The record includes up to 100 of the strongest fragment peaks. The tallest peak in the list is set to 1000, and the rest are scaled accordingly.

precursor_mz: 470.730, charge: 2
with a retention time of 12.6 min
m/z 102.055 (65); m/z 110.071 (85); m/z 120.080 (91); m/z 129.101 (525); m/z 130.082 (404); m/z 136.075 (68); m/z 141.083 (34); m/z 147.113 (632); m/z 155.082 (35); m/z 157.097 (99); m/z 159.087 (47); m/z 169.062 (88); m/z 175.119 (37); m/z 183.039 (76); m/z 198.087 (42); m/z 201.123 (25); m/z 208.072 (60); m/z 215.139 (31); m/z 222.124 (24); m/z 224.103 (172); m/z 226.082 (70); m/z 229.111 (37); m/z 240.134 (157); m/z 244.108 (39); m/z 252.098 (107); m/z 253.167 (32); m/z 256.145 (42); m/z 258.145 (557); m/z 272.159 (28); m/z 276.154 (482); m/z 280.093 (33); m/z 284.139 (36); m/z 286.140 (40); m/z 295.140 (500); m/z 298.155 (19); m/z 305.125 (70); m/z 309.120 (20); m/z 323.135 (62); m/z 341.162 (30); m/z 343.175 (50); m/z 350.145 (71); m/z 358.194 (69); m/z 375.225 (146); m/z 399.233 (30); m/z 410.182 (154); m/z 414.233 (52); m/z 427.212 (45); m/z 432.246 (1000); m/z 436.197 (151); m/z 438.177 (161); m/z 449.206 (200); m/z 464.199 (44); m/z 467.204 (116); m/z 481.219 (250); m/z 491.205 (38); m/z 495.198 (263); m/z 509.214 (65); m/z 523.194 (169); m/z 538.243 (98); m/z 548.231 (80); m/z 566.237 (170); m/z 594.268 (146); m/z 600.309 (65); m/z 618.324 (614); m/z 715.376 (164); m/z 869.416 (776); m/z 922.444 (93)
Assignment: AD(-18.01)GPWGVEK
Confidence: good, 90%
Elemental formula: C43H61N11O13
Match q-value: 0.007
Neutral mass: 939.445 Da
Explained peaks: {"147.113": "y1", "276.154": "y2", "375.225": "y3", "432.246": "y4", "618.324": "y5", "715.376": "y6", "358.194": "y6++", "869.416": "y8", "169.062": "b2", "226.082": "b3", "323.135": "b4", "509.214": "b5", "566.237": "b6", "258.145": "y2-H2O", "414.233": "y4-H2O", "600.309": "y5-H2O", "208.072": "b3-H2O", "305.125": "b4-H2O", "491.205": "b5-H2O", "548.231": "b6-H2O", "198.087": "a3", "295.140": "a4", "481.219": "a5", "538.243": "a6", "155.082": "GP internal", "157.097": "GV internal", "244.108": "WG internal", "252.098": "D(-18.01)GP internal", "256.145": "PW-CO internal", "284.139": "PW internal", "286.140": "GVE internal", "341.162": "GPW internal", "343.175": "WGV internal", "438.177": "D(-18.01)GPW internal", "102.055": "imm(E)"}

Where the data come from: Digestion: trypsin.